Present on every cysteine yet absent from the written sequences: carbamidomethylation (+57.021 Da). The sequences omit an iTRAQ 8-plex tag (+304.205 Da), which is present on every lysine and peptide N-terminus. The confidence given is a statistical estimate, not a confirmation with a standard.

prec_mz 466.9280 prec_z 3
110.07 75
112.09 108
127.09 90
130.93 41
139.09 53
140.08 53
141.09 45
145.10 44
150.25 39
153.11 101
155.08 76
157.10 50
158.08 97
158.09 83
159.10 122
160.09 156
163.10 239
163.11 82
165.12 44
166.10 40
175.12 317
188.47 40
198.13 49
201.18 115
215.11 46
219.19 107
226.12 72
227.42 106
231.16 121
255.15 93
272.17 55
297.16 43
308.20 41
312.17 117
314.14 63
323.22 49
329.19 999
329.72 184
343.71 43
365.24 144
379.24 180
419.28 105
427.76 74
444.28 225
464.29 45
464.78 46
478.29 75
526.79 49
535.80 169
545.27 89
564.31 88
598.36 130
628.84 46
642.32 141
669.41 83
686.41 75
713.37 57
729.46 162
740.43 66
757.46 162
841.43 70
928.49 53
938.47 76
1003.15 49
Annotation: 175.12 y(1) +R, 272.17 y(2) +P, 329.19 y(3) +G, 545.27 y(5) +TD, 642.32 y(6) +P, 713.37 y(7) +A, 841.43 y(9) +GA, 938.47 y(10) +P, 231.16 b(1)(2+) +R, 308.20 b(3)(2+) +PG, 686.41 b(4) +A, 343.71 b(4)(2+), 757.46 b(5) +A, 379.24 b(5)(2+), 427.76 b(6)(2+) +P, 478.29 b(7)(2+) +T, 535.80 b(8)(2+) +D, 564.31 b(9)(2+) +G, 158.09 y(1)-NH3, 255.15 y(2)-NH3, 312.17 y(3)-NH3, 598.36 b(3)-NH3, 669.41 b(4)-NH3, 740.43 b(5)-NH3, 526.79 b(8)-H2O(2+), 729.46 a(5), 127.09 int. PG-CO, 155.08 int. PG, 226.12 int. PGA, 297.16 int. PGAA, 314.14 int. PTD, 112.09 immonium R-NH3
Proposed sequence: RPGAAPTDGPR (near certain, 99%)
Precursor error: -4.3 ppm; Share of listed intensity explained: 60%; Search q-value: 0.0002; Residues whose order the peaks leave open: none

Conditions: Sample organism: Capra hircus. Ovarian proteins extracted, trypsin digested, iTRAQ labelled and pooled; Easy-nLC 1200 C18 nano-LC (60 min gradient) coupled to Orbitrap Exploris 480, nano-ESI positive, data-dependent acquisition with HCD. Experimental condition: strain: Anhui white goat; material: ovary; itraq mix: prepubertal and pubertal ovaries. Protease: trypsin.